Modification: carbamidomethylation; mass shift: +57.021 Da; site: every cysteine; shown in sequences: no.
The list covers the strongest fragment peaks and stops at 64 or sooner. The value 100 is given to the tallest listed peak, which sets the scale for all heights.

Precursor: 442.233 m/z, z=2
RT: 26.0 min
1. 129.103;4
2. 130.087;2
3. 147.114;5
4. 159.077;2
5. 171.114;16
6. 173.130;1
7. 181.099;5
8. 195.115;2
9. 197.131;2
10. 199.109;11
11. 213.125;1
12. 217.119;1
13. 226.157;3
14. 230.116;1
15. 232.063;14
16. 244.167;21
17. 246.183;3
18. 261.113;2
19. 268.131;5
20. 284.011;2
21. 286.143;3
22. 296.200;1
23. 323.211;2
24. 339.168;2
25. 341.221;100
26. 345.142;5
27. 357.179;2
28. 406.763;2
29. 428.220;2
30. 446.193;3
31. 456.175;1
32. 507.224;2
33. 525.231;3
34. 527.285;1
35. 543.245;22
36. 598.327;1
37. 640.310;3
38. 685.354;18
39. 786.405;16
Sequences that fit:
* PTSAADPPK, probability 99%
Modified residues: none
Calculated monoisotopic mass: 882.4447 Da
Share of listed intensity explained: 87%
Bond coverage: 8 of 8
Source protein: Vacuolar protein sorting-associated protein 37D (VPS37D, Q86XT2)
Residues: 183-191
Organism: Homo sapiens
Neutral mass: 882.451 Da
Matched peaks:
129.103	y1-H2O
130.087	y1-NH3
147.114	y1
159.077	internal SA
171.114	a2
181.099	b2-H2O
195.115	internal PP
199.109	b2
226.157	y2-H2O
230.116	internal SAA
244.167	y2
268.131	b3-H2O
286.143	b3
323.211	y3-H2O
339.168	b4-H2O
341.221	y3
345.142	internal SAAD
357.179	b4
428.220	b5
525.231	b6-H2O
527.285	y5
543.245	b6
598.327	y6
685.354	y7
786.405	y8

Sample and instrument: Organism of origin: Homo sapiens. Fragmentation used: HCD.